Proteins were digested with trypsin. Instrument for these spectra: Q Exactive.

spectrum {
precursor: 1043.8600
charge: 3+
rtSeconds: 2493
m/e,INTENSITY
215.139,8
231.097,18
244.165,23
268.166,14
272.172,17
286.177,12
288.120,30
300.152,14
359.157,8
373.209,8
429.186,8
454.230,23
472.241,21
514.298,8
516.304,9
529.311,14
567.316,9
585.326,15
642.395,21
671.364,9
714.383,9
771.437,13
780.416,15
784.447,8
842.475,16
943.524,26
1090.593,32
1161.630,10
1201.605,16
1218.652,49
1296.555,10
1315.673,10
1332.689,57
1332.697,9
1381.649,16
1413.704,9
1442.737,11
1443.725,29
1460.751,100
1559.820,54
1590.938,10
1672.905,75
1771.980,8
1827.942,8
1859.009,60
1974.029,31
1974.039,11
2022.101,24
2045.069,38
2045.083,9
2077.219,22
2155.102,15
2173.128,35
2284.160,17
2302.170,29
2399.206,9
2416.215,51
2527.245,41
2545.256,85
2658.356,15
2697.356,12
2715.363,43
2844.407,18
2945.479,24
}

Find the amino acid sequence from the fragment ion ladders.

The 3+ precursor ion, m/z 1043.8600, has neutral mass 3128.558 Da.

y series, reading in from the C-terminus, initial value water plus a proton (19.018):
y2 244.165: +225.147 = a gap (could be K + P, in either order)
y3 373.209: +129.044 = E
y4 529.311: +156.102 = R
y5 642.395: +113.084 = L/I
y6 771.437: +129.042 = E
y7 842.475: +71.038 = A
y8 943.524: +101.049 = T
y9 1090.593: +147.069 = F
y10 1161.630: +71.037 = A
y11 1218.652: +57.022 = G
y12 1332.689: +114.037 = N
y13 1460.751: +128.062 = Q
y14 1559.820: +99.069 = V
y15 1672.905: +113.085 = L/I
y16 1771.980: +99.075 = V
y17 1859.009: +87.029 = S
y18 1974.029: +115.020 = D
y19 2045.069: +71.040 = A
y20 2173.128: +128.059 = Q
y21 2302.170: +129.042 = E
y22 2416.215: +114.045 = N
y23 2545.256: +129.041 = E
y24 2658.356: +113.100 = L/I
y25 2715.363: +57.007 = G
y26 2844.407: +129.044 = E
Subtracting the last y ion from MH+: 285.16 = a gap (could be E + R, or V + W, in either order)

b ions, from the N-terminus, starting at a proton (1.007):
b? 286.177: +285.170 = an unassigned stretch
b? 472.241: +186.064 = a gap (could be W, or A + D, or E + G, in either order)
b? 585.326: +113.085 = L/I

That gives [285.170 Da]EGLENEQADSVLVQNGAFTAELRE[225.147 Da]; these steps do not settle the rest. Each L may be isoleucine.

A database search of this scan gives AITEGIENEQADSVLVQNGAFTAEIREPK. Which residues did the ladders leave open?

285.170: AIT, 285.169 by calculation
225.147: PK, 225.148 by calculation
Its calculated mass is 3128.563 Da, and the precursor gives 3128.558.

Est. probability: 99%
What each peak is:
- y13, 1460.75
- y23, 2545.26
- y15, 1672.91
- y17, 1859.01
- y12, 1332.69
- y14, 1559.82
- y22, 2416.22
- y11, 1218.65
- y25, 2715.36
- y23-H2O, 2527.25
- y19, 2045.07
- y20, 2173.13
- y9, 1090.59
- y18, 1974.03
- int. TEG, 288.12
- b27²⁺, 1443.73
- y21, 2302.17
- y8, 943.52
- y27, 2945.48
- y2, 244.17
- b5-H2O, 454.23
- b5, 472.24
- y5, 642.40
- int. TE, 231.10
- y26, 2844.41
- y21-H2O, 2284.16
- y7, 842.48
- y20-H2O, 2155.10
- b6, 585.33
- y14²⁺, 780.42
- y24, 2658.36
- b3-H2O, 268.17
- y4, 529.31
- y6, 771.44
- y25-H2O, 2697.36
- b3, 286.18
- y13-H2O, 1442.74
- y12-NH3, 1315.67
- y10, 1161.63
- y26-H2O²⁺, 1413.70
- y22-NH3, 2399.21
- b6-H2O, 567.32
- y3, 373.21
- y16, 1771.98
- int. IT, 215.14